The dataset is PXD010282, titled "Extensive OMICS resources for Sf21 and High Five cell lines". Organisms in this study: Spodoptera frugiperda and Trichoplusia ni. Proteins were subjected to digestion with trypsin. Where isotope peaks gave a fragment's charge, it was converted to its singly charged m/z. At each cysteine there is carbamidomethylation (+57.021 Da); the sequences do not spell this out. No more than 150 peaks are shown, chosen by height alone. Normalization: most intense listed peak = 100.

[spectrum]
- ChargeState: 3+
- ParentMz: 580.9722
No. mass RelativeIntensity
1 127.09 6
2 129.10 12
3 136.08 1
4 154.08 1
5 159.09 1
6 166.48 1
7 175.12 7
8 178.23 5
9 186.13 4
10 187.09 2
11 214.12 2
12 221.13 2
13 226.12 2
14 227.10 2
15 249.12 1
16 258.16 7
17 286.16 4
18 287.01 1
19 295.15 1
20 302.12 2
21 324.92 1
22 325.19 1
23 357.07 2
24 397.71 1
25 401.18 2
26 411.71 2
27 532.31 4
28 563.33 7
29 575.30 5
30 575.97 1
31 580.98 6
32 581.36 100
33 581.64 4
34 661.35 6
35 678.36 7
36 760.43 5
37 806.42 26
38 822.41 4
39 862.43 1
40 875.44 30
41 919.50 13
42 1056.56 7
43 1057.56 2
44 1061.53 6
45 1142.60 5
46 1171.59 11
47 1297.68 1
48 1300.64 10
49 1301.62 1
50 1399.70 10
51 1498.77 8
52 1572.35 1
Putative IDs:
* KNVVEN[Deamidated]HIQDFQLR	0.85
* KN[Deamidated]VVENHIQDFQLR	0.10
Calculated monoisotopic mass: 1739.8955 Da
Precursor error: -0.4 ppm
Backbone bonds with an ion: 10 of 13
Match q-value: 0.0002
Stretches of unproven order: K1-N2, F11-L13
Peak annotations under the best match: y1 = 175.12, int NV-CO = 186.13, int NV = 214.12, b2-NH3 = 226.12, b3-NH3 = 325.19, b7++ = 411.71, y4 = 563.33, precursor-NH3+++ = 575.30, precursor+++ = 580.98, y5 = 678.36, y6 = 806.42, b7 = 822.41, y7 = 919.50, y8 = 1056.56, y8 isotope = 1057.56, y9 = 1171.59, y10 = 1300.64, y11 = 1399.70, y12 = 1498.77